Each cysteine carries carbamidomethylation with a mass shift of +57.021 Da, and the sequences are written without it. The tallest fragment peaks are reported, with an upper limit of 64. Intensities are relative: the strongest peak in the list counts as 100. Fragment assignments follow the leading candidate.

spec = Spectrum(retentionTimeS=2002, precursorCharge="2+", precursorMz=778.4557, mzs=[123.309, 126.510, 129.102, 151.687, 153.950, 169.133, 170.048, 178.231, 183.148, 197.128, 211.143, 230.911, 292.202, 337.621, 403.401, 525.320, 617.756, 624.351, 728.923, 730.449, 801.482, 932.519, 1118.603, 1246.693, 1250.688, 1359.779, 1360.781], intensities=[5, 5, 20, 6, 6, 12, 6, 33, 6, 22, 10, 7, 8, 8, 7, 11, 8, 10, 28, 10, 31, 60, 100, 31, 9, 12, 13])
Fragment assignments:
- 169.133: a2
- 183.148: int PI-CO
- 197.128: b2
- 211.143: int PI
- 292.202: b3-H2O
- 525.320: int PIKW
- 728.923: y12^2
- 730.449: y6
- 801.482: y7
- 932.519: y8
- 1118.603: y9
- 1246.693: y10
- 1250.688: b11-H2O
- 1359.779: y11
- 1360.781: y11+i
Peptide matches:
- VPIKWMALESILR	almost certain, 99%
PTMs: none; Molecular formula: C73H122N18O17S; Theoretical neutral mass: 1554.8956 Da; Explained intensity: 75%; Bond coverage: 7 of 12; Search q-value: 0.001; Species: Homo sapiens; Order taken from the database: L8-R13

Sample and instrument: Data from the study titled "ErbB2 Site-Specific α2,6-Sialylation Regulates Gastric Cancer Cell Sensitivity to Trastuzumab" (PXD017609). Biological source: Homo sapiens. Recorded for this sample: material: ErbB2 immunoprecipitate, gel band. Proteins were proteolysed with trypsin. Acquired on Orbitrap Fusion with HCD.